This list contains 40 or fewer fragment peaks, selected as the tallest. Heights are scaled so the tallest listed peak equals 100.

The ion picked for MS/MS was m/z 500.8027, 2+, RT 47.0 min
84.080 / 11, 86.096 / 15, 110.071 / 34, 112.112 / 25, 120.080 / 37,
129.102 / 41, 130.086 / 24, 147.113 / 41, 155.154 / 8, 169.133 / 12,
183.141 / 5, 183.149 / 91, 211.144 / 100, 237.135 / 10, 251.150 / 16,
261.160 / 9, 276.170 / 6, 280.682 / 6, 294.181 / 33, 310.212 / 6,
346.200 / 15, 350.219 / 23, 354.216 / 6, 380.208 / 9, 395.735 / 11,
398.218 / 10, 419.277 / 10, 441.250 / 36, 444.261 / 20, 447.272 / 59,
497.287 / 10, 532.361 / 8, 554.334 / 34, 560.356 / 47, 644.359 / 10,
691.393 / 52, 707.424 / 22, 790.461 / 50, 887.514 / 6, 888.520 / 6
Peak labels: no assignments
Candidates: not identified

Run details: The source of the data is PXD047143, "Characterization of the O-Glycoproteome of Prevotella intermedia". This one is from Prevotella intermedia ATCC 25611 = DSM 20706. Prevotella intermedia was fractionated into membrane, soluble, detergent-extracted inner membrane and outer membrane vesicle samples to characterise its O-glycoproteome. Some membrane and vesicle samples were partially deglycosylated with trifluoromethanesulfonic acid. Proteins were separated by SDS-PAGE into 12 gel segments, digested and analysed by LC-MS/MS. Sample details: strain: ATCC 25611. The protease used was trypsin. Instrument | Orbitrap Fusion Lumos.